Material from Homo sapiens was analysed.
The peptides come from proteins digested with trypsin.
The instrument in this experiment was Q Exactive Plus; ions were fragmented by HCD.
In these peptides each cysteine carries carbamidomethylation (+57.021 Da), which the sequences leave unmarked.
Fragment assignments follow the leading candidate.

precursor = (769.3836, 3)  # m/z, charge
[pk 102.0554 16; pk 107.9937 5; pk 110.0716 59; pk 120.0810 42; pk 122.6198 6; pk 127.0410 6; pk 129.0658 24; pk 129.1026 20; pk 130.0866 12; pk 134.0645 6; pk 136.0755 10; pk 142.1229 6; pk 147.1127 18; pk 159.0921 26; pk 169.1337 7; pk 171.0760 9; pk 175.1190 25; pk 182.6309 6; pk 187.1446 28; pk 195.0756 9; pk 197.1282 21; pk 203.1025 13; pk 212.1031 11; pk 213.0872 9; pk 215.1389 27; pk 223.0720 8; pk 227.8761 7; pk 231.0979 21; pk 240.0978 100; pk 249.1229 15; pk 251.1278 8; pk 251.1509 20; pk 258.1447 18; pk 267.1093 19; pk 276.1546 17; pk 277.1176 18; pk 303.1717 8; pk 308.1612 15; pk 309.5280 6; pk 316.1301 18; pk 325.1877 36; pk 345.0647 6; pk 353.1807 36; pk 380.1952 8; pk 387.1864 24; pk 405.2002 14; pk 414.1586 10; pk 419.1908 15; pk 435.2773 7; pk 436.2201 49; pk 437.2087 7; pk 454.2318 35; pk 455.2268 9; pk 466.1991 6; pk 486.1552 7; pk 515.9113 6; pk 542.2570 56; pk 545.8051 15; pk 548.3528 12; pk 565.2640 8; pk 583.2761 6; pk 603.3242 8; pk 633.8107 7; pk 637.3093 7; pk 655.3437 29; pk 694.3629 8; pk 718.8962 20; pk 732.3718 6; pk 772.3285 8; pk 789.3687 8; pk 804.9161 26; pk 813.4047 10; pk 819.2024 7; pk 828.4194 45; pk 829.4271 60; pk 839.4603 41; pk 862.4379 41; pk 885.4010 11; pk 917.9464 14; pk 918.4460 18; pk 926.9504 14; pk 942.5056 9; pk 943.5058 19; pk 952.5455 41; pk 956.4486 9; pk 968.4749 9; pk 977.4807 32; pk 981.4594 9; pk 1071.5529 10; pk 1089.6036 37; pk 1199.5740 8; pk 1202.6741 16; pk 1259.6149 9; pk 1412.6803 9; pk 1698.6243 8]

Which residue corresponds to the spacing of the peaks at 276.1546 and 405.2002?
The spacing comes out at 129.0456. That corresponds to glutamate (E), residue mass 129.0426.

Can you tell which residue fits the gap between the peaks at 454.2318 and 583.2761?
That is a gap of 129.0443, so it matches glutamate (E) (residue mass 129.0426).

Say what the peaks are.
- 102.06: Imm-E
- 110.07: Imm-H
- 120.08: Imm-F
- 129.10: y1-H2O
- 130.09: y1-NH3
- 147.11: y1
- 187.14: internal LT-CO
- 197.13: internal LT-H2O
- 203.10: y3^2+
- 212.10: a2
- 213.09: internal TE-H2O
- 215.14: internal LT
- 223.07: b2-NH3
- 231.10: internal TE
- 240.10: b2
- 251.15: internal LH
- 258.14: y2-H2O
- 267.11: internal HE
- 276.15: y2
- 325.19: a3
- 353.18: b3
- 380.20: internal IHE
- 387.19: y3-H2O
- 405.20: y3
- 436.22: b4-H2O
- 437.21: b4-NH3
- 454.23: b4
- 542.26: y4
- 565.26: b5-H2O
- 583.28: b5
- 655.34: y5
- 718.90: y12^2+
- 732.37: y19^3+
- 804.92: y14^2+
- 839.46: y7
- 862.44: y15^2+
- 917.95: y16-H2O^2+
- 918.45: y16-NH3^2+
- 926.95: y16^2+
- 952.55: y8
- 968.47: y17-H2O^2+
- 977.48: y17^2+
- 1089.60: y9
- 1202.67: y10

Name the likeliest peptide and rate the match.
[Gln->pyro-Glu]-QQLTEDGDSFLHLAIIHEEK
Certainty: confident